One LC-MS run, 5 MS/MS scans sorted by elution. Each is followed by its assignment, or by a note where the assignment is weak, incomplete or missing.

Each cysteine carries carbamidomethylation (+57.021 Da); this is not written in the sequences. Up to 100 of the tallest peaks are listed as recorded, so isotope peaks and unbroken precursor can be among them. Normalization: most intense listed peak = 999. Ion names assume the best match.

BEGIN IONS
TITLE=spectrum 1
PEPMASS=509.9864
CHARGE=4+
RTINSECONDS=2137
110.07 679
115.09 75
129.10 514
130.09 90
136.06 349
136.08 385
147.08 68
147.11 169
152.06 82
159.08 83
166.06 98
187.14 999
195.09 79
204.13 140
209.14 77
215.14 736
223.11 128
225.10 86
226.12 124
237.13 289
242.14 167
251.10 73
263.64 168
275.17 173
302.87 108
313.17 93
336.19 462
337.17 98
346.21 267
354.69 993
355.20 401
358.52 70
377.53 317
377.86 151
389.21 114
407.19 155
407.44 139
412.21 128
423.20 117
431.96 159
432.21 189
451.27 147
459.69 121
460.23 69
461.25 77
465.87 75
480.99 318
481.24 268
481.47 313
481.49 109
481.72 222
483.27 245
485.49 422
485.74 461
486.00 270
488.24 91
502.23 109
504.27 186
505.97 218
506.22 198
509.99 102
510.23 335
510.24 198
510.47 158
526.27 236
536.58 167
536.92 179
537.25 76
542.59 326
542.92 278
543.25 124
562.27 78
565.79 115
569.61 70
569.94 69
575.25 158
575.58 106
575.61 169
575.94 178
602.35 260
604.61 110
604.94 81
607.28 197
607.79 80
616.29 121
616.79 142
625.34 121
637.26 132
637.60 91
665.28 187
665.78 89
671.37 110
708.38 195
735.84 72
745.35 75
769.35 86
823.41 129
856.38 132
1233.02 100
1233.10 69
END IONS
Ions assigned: a2+ at 187.14; y7++ at 354.69; b2+ at 215.14; immonium H at 110.07; y1-H2O+ at 129.10; p-H3PO4++++ M+1 at 485.74; p-H3PO4++++ at 485.49; y7++ M+1 at 355.20; y11+++ at 377.53; int(VH) at 237.13; p-H3PO4++++ M+2 at 486.00; y4+ at 346.21; y5+ at 483.27; y7+ at 708.38; b12++ at 665.28; y3+ at 275.17; y1+ at 147.11; y5++ at 242.14; y16+++ at 575.25; y11+++ M+1 at 377.86; b4+ at 451.27; b12-H3PO4++ M+1 at 616.79; y2+ at 204.13; y8+ at 823.41; y8++ at 412.21; int(PQ) at 226.12; b12-H3PO4++ at 616.29; int(DGHI) at 423.20; y11++ at 565.79; b10-H3PO4++ at 502.23; y16+++ M+1 at 575.58; p++++ at 509.99; y1-NH3+ at 130.09; b12++ M+1 at 665.78; int(HS) at 225.10; int(GH) at 195.09; int(PQHAAG) at 562.27; int(VH-CO) at 209.14; y10+++ at 358.52
Potential peptides: {"TLVHSSS[Phospho]DGHIDPQHAAGK": "possible", "TLVHSS[Phospho]SDGHIDPQHAAGK": "unlikely", "TLVHS[Phospho]SSDGHIDPQHAAGK": "unlikely"}
The doubt is over which residue is modified.

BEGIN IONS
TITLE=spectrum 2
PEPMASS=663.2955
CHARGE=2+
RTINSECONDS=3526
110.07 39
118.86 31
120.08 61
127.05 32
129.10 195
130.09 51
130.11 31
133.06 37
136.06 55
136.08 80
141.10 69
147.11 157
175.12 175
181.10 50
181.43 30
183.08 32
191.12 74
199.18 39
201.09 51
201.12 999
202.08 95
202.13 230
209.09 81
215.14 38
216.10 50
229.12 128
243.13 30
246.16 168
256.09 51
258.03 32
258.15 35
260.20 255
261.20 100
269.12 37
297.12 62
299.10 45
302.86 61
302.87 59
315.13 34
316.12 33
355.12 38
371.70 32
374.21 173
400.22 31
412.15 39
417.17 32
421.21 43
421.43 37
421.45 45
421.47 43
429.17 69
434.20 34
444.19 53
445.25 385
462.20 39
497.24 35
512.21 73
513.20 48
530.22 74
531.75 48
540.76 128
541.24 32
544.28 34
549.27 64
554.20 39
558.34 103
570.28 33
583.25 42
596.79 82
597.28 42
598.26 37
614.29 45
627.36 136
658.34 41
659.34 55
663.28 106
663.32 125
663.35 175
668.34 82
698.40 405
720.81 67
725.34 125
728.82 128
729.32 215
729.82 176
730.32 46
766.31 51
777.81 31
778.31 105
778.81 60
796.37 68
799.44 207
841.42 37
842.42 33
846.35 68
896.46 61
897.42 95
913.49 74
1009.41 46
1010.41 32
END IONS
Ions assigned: y7-H3PO4+ at 698.40; y4+ at 445.25; y8-H3PO4+ at 799.44; y1+ at 175.12; y3+ at 374.21; y2+ at 246.16; y6-H3PO4+ at 627.36; y6+ at 725.34; y5+ at 558.34; y8+ at 897.42; b5+ at 530.22; y9-H3PO4+ at 913.49; b5-H2O+ at 512.21; b4+ at 429.17; y7+ at 796.37; b3-H2O+ at 297.12; b2+ at 201.09; b5-NH3+ at 513.20; b6-H2O+ at 583.25; b4-NH3+ at 412.15; y11-NH3++ at 598.26; b3+ at 315.13; int(SNN) at 316.12; int(SNNT) at 417.17; b2-H2O+ at 183.08; y8-H3PO4++ at 400.22
Potential peptides: {"[Acetyl]-ASNNTAS[Phospho]IAQAR": "confident"}
PTMs: acetylation on the N-terminus and phosphorylation on S7; Theoretical neutral mass: 1324.5773 Da

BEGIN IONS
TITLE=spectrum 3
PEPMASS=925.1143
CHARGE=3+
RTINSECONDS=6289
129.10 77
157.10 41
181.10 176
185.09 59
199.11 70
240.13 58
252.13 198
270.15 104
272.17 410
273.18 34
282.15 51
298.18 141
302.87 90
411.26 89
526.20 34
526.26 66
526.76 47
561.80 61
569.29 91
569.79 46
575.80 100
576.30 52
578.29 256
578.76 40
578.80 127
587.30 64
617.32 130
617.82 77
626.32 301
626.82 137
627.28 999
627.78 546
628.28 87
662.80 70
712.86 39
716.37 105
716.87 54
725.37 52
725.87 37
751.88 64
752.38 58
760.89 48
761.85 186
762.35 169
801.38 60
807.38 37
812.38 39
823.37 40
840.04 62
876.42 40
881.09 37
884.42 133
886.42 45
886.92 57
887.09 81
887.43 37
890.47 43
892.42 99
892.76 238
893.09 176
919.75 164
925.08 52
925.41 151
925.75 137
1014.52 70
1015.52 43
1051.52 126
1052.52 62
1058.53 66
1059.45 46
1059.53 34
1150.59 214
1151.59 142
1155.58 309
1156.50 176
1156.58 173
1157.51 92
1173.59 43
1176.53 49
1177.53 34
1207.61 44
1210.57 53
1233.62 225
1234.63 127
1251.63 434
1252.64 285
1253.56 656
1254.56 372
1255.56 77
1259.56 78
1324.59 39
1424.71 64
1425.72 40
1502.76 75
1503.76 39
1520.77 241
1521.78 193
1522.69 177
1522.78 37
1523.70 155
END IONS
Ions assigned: y10++ at 627.28; y10+ at 1253.56; y10++ M+1 at 627.78; b13+ at 1251.63; y2+ at 272.17; y10+ M+1 at 1254.56; y10-H3PO4+ at 1155.58; b13++ at 626.32; b13+ M+1 at 1252.64; y10-H3PO4++ at 578.29; b16+ at 1520.77; b13-H2O+ at 1233.62; b12+ at 1150.59; int(PTA-H2O) at 252.13; b16+ M+1 at 1521.78; y13++ at 761.85; y13+ at 1522.69; int(TP-H2O) at 181.10; y9+ at 1156.50; y10-H3PO4+ M+1 at 1156.58; y13++ M+1 at 762.35; y13+ M+1 at 1523.70; b12+ M+1 at 1151.59; b3+ at 298.18; b13++ M+1 at 626.82; b13-H2O++ at 617.32; y10-H3PO4++ M+1 at 578.80; b13-H2O+ M+1 at 1234.63; b11+ at 1051.52; b15-H2O++ at 716.37; int(PTA) at 270.15; b12++ at 575.80; y9+ M+1 at 1157.51; b4+ at 411.26; y10++ M+2 at 628.28; b13-H2O++ M+1 at 617.82; y10+ M+2 at 1255.56; b16-H2O+ at 1502.76; y11++ at 662.80; int(TP) at 199.11; b11++ at 526.26; y9-H3PO4+ at 1058.53; y13-H3PO4+ at 1424.71; b16-H2O++ at 751.88; b11+ M+1 at 1052.52; b2+ at 185.09; b16-H2O++ M+1 at 752.38; b15-H2O++ M+1 at 716.87; b15++ at 725.37; b12++ M+1 at 576.30; b16++ at 760.89; b11++ M+1 at 526.76; y8+ at 1059.45; a2+ at 157.10; y9++ at 578.76; y13-H3PO4+ M+1 at 1425.72; y13-H3PO4++ at 712.86; y11+ at 1324.59; b16-H2O+ M+1 at 1503.76; b16+ M+2 at 1522.78; b15++ M+1 at 725.87; y9-H3PO4+ M+1 at 1059.53; y4+ at 526.20; y2+ M+1 at 273.18
Potential peptides: {"SPLLSASHSGNVTPTAPPYLQESS[Phospho]PR": "probable", "SPLLSASHSGNVTPTAPPYLQES[Phospho]SPR": "unlikely"}
The doubt is over which residue is modified.
PTMs: phosphorylation on S24; Theoretical neutral mass: 2772.3120 Da

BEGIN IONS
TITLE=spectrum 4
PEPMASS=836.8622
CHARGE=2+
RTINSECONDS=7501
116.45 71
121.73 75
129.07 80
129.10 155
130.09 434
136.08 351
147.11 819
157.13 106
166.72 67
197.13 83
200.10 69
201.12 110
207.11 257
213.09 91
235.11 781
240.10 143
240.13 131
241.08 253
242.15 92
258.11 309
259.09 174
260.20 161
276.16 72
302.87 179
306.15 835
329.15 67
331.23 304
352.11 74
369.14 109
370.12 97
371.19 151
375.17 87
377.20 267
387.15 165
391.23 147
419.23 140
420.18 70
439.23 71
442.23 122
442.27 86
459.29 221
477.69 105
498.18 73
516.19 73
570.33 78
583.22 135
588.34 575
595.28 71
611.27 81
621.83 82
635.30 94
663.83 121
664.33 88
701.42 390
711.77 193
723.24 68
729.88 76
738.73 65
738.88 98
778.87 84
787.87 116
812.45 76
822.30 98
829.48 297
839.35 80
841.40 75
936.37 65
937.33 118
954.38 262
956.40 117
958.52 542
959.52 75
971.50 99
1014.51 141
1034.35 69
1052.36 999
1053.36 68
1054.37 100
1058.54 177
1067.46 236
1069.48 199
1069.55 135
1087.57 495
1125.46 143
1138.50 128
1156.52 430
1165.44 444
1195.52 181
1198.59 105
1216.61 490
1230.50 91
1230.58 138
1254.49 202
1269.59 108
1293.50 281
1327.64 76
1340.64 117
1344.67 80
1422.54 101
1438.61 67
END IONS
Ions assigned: b3+ at 306.15; y1+ at 147.11; b2+ at 235.11; y1-NH3+ at 130.09; y10-H3PO4+ at 1156.52; immonium Y at 136.08; y3+ at 377.20; a2+ at 207.11; y10+ at 1254.49; y9-H3PO4+ at 1069.48; y1-H2O+ at 129.10; a4+ at 391.23; b4+ at 419.23; y8-H3PO4+ at 956.40; y12-H3PO4+ at 1340.64; p-H3PO4++ at 787.87; y11-H3PO4+ at 1269.59; y8+ at 1054.37; y11-H3PO4++ at 635.30; y2+ at 276.16; y12+ at 1438.61
Potential peptides: {"YAALSLS[Phospho]ETS[Phospho]LTEK": "likely", "YAALSLS[Phospho]ET[Phospho]SLTEK": "unlikely", "YAALSLSET[Phospho]S[Phospho]LTEK": "unlikely"}
The doubt is over which residue is modified.

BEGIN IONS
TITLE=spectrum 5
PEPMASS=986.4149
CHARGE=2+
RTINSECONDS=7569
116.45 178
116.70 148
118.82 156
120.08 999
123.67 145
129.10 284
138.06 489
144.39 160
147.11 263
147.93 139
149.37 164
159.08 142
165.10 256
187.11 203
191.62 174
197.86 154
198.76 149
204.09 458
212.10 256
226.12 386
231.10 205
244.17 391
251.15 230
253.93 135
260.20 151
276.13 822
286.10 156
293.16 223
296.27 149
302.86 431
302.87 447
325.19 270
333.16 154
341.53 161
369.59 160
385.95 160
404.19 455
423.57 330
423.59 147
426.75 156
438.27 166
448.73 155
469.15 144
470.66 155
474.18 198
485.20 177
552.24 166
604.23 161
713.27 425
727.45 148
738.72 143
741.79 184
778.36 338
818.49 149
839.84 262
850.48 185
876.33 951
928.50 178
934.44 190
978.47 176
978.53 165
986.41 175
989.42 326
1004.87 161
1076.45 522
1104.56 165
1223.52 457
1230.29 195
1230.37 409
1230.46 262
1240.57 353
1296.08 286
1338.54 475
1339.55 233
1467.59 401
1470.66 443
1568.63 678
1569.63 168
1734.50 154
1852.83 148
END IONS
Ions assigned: immonium F at 120.08; y7+ at 876.33; b3+ at 276.13; y13+ at 1568.63; y9+ at 1076.45; y11+ at 1338.54; y10+ at 1223.52; b4+ at 404.19; y13-H3PO4+ at 1470.66; y6+ at 713.27; y12+ at 1467.59; y2+ at 244.17; y11-H3PO4+ at 1240.57; y7-H3PO4+ at 778.36; y8+ at 989.42; y1-H2O+ at 129.10; y1+ at 147.11; y14-H2O++ at 839.84; y11+ M+1 at 1339.55; int(TE) at 231.10; int(QTED) at 474.18; y9-H3PO4+ at 978.47; p++ at 986.41; y13+ M+1 at 1569.63; int(GFQ) at 333.16
Potential peptides: {"AGFQTEDFSLYACAS[Phospho]PK": "confident"}
PTMs: phosphorylation on S15; Theoretical neutral mass: 1970.8121 Da

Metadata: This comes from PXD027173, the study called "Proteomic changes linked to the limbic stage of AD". Species of origin: Homo sapiens. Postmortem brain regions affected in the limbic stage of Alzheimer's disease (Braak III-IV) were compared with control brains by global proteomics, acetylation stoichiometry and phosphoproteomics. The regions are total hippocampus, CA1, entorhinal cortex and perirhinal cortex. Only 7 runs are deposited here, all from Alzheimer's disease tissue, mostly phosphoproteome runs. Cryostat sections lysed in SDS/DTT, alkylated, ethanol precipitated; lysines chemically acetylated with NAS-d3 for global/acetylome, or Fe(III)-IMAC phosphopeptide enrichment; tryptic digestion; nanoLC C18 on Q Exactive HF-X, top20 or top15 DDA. Sample conditions: material: brain tissue, entorhinal cortex; clinical group: Alzheimer's disease (Braak stage III-IV); extract: Fe(III)-IMAC phosphopeptide enrichment. Proteins were cut into peptides with trypsin. Dissociation method: HCD.